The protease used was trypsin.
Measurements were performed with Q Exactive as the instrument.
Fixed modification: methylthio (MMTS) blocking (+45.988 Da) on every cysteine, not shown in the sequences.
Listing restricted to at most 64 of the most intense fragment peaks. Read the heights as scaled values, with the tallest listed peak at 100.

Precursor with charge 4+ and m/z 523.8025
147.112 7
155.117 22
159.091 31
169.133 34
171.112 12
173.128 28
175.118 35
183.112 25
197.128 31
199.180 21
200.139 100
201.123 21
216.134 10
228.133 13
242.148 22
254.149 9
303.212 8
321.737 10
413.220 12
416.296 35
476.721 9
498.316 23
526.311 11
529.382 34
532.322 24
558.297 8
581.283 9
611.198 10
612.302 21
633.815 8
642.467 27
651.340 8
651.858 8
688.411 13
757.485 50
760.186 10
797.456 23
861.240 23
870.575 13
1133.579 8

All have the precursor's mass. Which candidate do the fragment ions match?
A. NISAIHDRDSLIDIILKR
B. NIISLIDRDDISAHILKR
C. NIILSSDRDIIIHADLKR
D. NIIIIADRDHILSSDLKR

A fits best. Matched ions (b and y): 10 for A, 5 for B, 4 for C and 4 for D.

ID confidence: 0.99
Marked peaks: 173.128 = internal IS-CO | 175.118 = y(1) | 183.112 = internal IS-H2O | 200.139 = a(2) | 201.123 = internal IS | 228.133 = b(2) | 303.212 = y(2) | 321.737 = y(5)++ | 416.296 = y(3) | 529.382 = y(4) | 642.467 = y(5) | 757.485 = y(6) | 797.456 = y(13)++ | 870.575 = y(7)